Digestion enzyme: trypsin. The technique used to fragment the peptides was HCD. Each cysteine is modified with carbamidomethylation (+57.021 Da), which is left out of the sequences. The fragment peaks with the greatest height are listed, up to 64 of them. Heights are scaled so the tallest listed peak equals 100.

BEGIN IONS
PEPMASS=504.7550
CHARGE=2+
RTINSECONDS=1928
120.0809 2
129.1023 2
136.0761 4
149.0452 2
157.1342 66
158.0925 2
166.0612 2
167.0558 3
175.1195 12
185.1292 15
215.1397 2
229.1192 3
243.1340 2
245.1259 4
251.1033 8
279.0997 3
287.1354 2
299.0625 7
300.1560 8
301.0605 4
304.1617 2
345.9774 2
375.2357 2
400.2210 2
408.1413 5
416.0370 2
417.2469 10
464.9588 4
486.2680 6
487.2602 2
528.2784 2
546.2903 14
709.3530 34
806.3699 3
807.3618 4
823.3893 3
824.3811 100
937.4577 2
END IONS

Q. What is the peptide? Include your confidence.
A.
  AIDYEIQ(deam)R, 0.99

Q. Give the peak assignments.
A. 136.0761 [imm. Y]; 157.1342 [a2]; 158.0925 [y1-NH3]; 175.1195 [y1]; 185.1292 [b2]; 215.1397 [int(EI-CO)]; 229.1192 [int(ID)]; 243.1340 [int(EI)]; 251.1033 [int(DY-CO)]; 279.0997 [int(DY)]; 287.1354 [y2-NH3]; 300.1560 [b3]; 304.1617 [y2]; 400.2210 [y3-NH3]; 408.1413 [int(DYE)]; 417.2469 [y3]; 528.2784 [y4-H2O]; 546.2903 [y4]; 709.3530 [y5]; 806.3699 [y6-H2O]; 807.3618 [y6-NH3]; 824.3811 [y6]; 937.4577 [y7]

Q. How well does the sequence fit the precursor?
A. The error is +3.0 ppm relative to the theoretical m/z of 504.7535.